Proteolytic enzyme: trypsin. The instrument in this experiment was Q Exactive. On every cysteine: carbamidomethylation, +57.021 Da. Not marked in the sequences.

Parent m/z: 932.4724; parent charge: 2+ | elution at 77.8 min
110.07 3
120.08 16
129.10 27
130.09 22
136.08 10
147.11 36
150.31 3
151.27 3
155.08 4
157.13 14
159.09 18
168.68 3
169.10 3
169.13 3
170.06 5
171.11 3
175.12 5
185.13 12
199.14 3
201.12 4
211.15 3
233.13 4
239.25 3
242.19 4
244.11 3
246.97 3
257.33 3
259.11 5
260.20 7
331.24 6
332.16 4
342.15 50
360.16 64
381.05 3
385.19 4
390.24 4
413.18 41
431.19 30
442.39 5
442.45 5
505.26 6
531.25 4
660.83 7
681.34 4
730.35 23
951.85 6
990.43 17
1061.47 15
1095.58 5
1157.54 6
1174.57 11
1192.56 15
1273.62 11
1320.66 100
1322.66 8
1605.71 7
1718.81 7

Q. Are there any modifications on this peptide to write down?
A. Yes, record cyclisation to pyroglutamate on the N-terminus.

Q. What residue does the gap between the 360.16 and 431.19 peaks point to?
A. Subtraction gives 71.03, which matches the residue mass of alanine (A) (71.04).

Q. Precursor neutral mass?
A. 1862.930 Da, from (m/z − 1.00728) × 2.

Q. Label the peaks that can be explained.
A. 147.11 -> y1, 260.20 -> y2, 331.24 -> y3, 1320.66 -> y11, 660.83 -> y11++, 259.11 -> b2, 360.16 -> b3, 431.19 -> b4, 1273.62 -> b11, 129.10 -> y1-H2O, 130.09 -> y1-NH3, 242.19 -> y2-H2O, 342.15 -> b3-H2O, 413.18 -> b4-H2O, 332.16 -> a3, 157.13 -> internal AL-CO, 185.13 -> internal AL, 211.15 -> internal LP, 730.35 -> internal PYTRPD, 120.08 -> immonium F, 136.08 -> immonium Y

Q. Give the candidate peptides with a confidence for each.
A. [-17.0265]-QFTALPYTRPDMEALK [almost certain]

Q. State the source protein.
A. M3 family oligoendopeptidase (HMPREF9195_00011, A0AA87THH3, Treponema medium), residues 8 to 23.

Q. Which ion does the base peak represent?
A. For m/z 1320.66, the assignment is y11: the last 11 residues (PYTRPDMEALK), charge 1+.